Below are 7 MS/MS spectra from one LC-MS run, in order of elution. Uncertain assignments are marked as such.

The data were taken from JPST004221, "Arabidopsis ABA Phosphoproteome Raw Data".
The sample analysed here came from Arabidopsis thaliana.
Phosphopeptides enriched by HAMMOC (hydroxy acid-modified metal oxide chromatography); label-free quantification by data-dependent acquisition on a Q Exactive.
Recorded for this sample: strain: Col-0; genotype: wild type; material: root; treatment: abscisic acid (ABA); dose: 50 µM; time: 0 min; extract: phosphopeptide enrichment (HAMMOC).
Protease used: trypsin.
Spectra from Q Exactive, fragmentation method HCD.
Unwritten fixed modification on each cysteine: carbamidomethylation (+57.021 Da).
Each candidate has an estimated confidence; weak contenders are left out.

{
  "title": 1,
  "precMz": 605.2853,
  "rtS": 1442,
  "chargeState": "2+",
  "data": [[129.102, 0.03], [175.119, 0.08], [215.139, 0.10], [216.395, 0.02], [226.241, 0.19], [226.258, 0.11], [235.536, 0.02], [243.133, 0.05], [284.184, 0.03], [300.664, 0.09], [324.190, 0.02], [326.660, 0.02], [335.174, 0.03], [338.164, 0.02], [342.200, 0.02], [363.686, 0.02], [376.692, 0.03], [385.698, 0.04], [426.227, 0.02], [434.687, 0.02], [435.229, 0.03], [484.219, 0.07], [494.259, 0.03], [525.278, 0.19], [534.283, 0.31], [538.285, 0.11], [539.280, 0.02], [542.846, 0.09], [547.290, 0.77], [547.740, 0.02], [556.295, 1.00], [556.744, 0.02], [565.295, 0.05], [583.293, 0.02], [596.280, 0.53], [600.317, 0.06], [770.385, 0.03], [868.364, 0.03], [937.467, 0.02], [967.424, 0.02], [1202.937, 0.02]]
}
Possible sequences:
#1 EIVTS[Phospho]PGRDR (strong, 95%)
Matched intensity: 51%
Measured neutral mass: 1208.556 Da
Residues the ladder does not order: E1-I2, T4-S5, P6-D9
Identified fragments:
175.12,y1
600.32,y5
300.66,y5++
868.36,y7
434.69,y7++
967.42,y8
484.22,y8++
243.13,b2
342.20,b3
583.29,y5-NH3
335.17,y6-H3PO4++
770.39,y7-H3PO4
385.70,y7-H3PO4++
435.23,y8-H3PO4++
324.19,b3-H2O
937.47,b9-H3PO4
215.14,a2
556.30,prec-H3PO4++
596.28,prec-H2O++

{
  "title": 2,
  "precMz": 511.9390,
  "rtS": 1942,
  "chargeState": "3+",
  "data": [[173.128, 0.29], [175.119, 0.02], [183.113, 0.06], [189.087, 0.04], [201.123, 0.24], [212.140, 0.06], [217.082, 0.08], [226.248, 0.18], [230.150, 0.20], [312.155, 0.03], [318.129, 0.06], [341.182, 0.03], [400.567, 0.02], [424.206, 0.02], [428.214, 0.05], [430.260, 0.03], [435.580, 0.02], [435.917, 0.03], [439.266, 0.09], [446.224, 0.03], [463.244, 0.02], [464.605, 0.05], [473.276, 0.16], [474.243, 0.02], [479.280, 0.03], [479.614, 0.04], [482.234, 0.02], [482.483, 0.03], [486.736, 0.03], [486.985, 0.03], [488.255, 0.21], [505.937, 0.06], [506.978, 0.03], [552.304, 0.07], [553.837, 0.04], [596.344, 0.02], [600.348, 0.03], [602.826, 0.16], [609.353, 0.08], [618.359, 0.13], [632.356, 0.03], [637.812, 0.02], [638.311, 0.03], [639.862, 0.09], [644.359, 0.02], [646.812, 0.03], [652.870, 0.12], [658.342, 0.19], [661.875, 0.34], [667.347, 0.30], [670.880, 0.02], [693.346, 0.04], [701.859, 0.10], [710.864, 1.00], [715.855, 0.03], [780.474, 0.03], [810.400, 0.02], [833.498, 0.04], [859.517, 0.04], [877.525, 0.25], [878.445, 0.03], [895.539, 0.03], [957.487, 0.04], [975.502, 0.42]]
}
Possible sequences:
#1 ISETKPPTS[Phospho]PLRK (strong, 90%)
#2 ISETKPPT[Phospho]SPLRK (very weak, 10%)
Matched intensity: 76%
Measured neutral mass: 1532.795 Da
Residues the ladder does not order: P7-K13
Identified fragments (best match):
878.45,y7
975.50,y8
488.26,y8++
552.30,y9++
602.83,y10++
667.35,y11++
710.86,y12++
474.24,y12+++
201.12,b2
780.47,y7-H3PO4
877.53,y8-H3PO4
957.49,y8-H2O
439.27,y8-H3PO4++
553.84,y10-H3PO4++
618.36,y11-H3PO4++
658.34,y11-H2O++
661.88,y12-H3PO4++
701.86,y12-H2O++
183.11,b2-H2O
312.16,b3-H2O
173.13,a2
479.28,prec-H3PO4+++
505.94,prec-H2O+++
189.09,SE-CO internal
212.14,TK-H2O internal
217.08,SE internal
230.15,TK internal
318.13,SET internal
446.22,SETK internal
479.61,prec-H3PO4+++ 13C

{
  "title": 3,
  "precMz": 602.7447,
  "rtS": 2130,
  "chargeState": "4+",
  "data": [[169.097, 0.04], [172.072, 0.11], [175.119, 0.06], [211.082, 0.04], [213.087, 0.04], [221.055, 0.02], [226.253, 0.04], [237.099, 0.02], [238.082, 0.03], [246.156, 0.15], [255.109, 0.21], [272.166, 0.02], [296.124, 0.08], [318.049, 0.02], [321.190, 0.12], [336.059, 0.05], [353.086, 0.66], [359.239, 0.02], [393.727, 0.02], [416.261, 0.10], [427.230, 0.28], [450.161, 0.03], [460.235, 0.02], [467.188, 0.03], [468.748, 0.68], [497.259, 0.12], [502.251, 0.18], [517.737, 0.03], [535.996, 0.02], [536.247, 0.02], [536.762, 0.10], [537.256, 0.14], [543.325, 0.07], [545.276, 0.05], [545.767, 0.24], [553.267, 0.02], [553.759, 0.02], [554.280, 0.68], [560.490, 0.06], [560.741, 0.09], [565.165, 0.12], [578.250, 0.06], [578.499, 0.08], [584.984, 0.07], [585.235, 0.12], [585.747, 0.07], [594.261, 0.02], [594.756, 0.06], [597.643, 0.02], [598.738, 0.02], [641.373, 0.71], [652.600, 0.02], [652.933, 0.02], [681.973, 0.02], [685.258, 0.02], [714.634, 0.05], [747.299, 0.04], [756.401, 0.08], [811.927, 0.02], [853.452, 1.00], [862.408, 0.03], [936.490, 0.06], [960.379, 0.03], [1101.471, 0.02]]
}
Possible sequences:
#1 APS[Phospho]VSKSDDEDS[Phospho]EDDKPLSAR (very weak, 30%)
#2 APSVS[Phospho]KSDDEDS[Phospho]EDDKPLSAR (very weak, 20%)
#3 APSVSKS[Phospho]DDEDS[Phospho]EDDKPLSAR (very weak, 15%)
#4 APS[Phospho]VSKS[Phospho]DDEDSEDDKPLSAR (very weak, 10%)
Measured neutral mass: 2406.950 Da
Identified fragments (best match):
175.12,y1
246.16,y2
543.33,y5
272.17,y5++
393.73,y7++
747.30,y19+++
584.98,y20++++
169.10,b2
578.25,prec-H3PO4++++
578.50,prec-H3PO4++++ 13C
585.24,y20++++ 13C

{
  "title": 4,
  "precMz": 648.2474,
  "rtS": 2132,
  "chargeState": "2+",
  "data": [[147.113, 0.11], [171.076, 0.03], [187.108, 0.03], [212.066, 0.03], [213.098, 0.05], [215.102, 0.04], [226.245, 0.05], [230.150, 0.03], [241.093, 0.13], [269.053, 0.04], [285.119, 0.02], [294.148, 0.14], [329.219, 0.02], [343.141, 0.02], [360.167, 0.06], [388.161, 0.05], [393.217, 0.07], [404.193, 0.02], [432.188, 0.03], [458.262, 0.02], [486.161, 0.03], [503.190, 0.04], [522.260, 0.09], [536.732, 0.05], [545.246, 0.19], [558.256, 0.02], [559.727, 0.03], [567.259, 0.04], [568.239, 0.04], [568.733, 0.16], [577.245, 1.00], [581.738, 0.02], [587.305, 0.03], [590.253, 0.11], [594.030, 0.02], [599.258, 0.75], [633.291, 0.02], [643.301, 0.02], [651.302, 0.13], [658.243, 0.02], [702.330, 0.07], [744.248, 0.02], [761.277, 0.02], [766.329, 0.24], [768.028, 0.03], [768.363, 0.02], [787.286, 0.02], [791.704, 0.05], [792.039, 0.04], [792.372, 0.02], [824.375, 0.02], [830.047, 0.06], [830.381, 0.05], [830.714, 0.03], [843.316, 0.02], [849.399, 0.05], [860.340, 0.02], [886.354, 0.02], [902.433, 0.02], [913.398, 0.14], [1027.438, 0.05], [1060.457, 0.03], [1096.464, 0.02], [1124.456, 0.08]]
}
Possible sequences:
#1 TS[Phospho]NFDEEVM[Oxidation]K (moderate, 75%)
#2 T[Phospho]SNFDEEVM[Oxidation]K (very weak, 20%)
Measured neutral mass: 1294.480 Da
Identified fragments (best match):
147.11,y1
294.15,y2
393.22,y3
522.26,y4
651.30,y5
766.33,y6
913.40,y7
1027.44,y8
269.05,b2
230.15,y2-CH4SO
329.22,y3-CH4SO
458.26,y4-CH4SO
587.31,y5-CH4SO
633.29,y5-H2O
702.33,y6-CH4SO
849.40,y7-CH4SO
1096.46,y9-H3PO4
171.08,b2-H3PO4
285.12,b3-H3PO4
432.19,b4-H3PO4
599.26,prec-H3PO4++

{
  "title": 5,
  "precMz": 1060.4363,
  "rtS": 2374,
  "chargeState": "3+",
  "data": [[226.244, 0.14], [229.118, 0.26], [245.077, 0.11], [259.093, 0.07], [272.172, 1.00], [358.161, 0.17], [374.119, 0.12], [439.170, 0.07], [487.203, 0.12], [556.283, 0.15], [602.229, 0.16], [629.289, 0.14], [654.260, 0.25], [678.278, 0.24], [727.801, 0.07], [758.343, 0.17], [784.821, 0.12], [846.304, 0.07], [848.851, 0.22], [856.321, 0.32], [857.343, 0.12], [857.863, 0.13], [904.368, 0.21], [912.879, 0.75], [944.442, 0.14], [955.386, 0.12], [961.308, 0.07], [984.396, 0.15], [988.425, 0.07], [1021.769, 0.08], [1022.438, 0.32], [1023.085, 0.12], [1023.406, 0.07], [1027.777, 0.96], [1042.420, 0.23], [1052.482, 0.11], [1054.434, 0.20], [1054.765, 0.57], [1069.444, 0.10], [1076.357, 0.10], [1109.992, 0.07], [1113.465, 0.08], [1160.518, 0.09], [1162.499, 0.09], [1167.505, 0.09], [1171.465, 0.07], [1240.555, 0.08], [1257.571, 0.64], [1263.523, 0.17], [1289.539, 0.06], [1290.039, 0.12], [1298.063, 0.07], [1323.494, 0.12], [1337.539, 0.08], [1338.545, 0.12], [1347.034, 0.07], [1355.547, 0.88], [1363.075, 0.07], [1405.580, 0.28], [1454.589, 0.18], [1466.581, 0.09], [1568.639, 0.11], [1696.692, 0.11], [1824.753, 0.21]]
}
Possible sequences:
#1 LDEEDEDDDKHLNQQPSESVSDSQS[Phospho]PR (very strong, 99%)
Matched intensity: 90%
Measured neutral mass: 3178.287 Da
Residues the ladder does not order: L1-D2, E6-D7, H11-L12, P16-S17, S21-D22, S23-Q24, P26-R27
Identified fragments:
272.17,y2
439.17,y3
654.26,y5
856.32,y7
955.39,y8
1042.42,y9
1171.47,y10
1355.55,y12
678.28,y12++
988.43,y17++
1052.48,y18++
1109.99,y19++
1167.51,y20++
1289.54,y22++
984.40,y25+++
229.12,b2
358.16,b3
487.20,b4
602.23,b5
846.30,b7
1076.36,b9
1454.59,b12
727.80,b12++
1568.64,b13
784.82,b13++
1696.69,b14
848.85,b14++
1824.75,b15
912.88,b15++
1069.44,b18++
1162.50,b20++
1263.52,b22++
556.28,y5-H3PO4
758.34,y7-H3PO4
944.44,y9-H3PO4
1160.52,y11-H3PO4
1257.57,y12-H3PO4
1337.54,y12-H2O
629.29,y12-H3PO4++
1466.58,y13-NH3
1240.56,y22-H3PO4++
1298.06,y23-H3PO4++
1323.49,b11-H2O
904.37,b15-NH3++
1405.58,b25-H3PO4++
1027.78,prec-H3PO4+++
1054.43,prec-H2O+++
1054.77,prec-NH3+++
245.08,DE internal
259.09,EE internal
374.12,DEE internal
1290.04,y22++ 13C
1338.55,y12-H2O 13C

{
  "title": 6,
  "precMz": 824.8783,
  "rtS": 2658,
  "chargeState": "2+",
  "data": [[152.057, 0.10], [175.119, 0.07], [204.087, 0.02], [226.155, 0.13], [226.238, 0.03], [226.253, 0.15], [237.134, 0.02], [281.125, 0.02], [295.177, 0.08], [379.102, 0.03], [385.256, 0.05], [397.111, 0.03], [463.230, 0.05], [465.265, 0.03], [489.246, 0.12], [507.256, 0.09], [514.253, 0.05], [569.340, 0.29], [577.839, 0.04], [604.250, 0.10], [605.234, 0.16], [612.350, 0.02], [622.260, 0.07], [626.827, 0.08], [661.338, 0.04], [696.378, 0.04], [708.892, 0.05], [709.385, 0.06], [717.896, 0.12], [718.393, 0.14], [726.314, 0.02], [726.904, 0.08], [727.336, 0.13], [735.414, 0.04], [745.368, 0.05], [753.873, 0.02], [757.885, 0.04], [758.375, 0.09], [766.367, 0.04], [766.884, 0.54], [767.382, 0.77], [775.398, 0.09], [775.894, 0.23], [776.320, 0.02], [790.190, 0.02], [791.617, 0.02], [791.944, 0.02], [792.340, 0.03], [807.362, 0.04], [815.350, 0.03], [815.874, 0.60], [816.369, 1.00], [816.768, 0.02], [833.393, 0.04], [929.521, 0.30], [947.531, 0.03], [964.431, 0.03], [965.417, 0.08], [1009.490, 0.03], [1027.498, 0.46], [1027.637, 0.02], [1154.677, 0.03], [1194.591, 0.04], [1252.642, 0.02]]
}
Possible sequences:
#1 QTS[Phospho]PKPPPS[Phospho]PSPLR (strong, 95%)
Matched intensity: 56%
Measured neutral mass: 1647.742 Da
Residues the ladder does not order: Q1-S3, P4-K5, P8-S9, P10-S11, P12-L13
Identified fragments:
175.12,y1
385.26,y3
569.34,y5
833.39,y7
1027.50,y9
514.25,y9++
1252.64,y11
626.83,y11++
397.11,b3
622.26,b5
816.37,b7
735.41,y7-H3PO4
929.52,y9-H3PO4
1009.49,y9-H2O
465.27,y9-H3PO4++
1154.68,y11-H3PO4
577.84,y11-H3PO4++
661.34,y12-H3PO4++
379.10,b3-H2O
604.25,b5-H2O
605.23,b5-NH3
718.39,b7-H3PO4
775.89,prec-H3PO4++
815.87,prec-H2O++
226.16,PK internal

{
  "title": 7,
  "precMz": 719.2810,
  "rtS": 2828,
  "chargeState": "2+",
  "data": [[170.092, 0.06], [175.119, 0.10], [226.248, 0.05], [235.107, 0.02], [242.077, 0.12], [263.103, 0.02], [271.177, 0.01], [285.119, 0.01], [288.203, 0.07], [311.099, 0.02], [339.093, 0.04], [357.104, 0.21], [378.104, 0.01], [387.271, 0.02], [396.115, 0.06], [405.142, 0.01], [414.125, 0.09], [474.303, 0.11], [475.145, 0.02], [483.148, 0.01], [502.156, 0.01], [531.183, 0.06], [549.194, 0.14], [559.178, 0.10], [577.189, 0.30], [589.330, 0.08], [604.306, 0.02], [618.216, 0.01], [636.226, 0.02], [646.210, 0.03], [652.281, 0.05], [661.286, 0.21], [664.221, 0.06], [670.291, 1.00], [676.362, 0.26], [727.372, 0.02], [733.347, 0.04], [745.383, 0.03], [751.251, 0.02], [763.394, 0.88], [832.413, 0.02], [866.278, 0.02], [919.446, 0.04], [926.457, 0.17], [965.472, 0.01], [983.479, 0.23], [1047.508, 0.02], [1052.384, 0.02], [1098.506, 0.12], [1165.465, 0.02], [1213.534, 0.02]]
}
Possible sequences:
#1 GS[Phospho]DDGYSSDSVLR (very strong, 99%)
Matched intensity: 78%
Measured neutral mass: 1436.547 Da
Residues the ladder does not order: G1-S2
Identified fragments:
175.12,y1
288.20,y2
387.27,y3
474.30,y4
589.33,y5
676.36,y6
763.39,y7
926.46,y8
983.48,y9
1098.51,y10
1213.53,y11
271.18,y2-NH3
745.38,y7-H2O
965.47,y9-H2O
242.08,b3-H3PO4
357.10,b4-H3PO4
414.13,b5-H3PO4
577.19,b6-H3PO4
664.22,b7-H3PO4
751.25,b8-H3PO4
866.28,b9-H3PO4
1052.38,b11-H3PO4
1165.47,b12-H3PO4
670.29,prec-H3PO4++
Apparently also in the isolation window: DFEQSVEAQETR, charge 2, m/z 719.83; its peaks: b2 263.10, y5 604.31, y6 733.35, y7 832.41, y8 919.45, y9 1047.51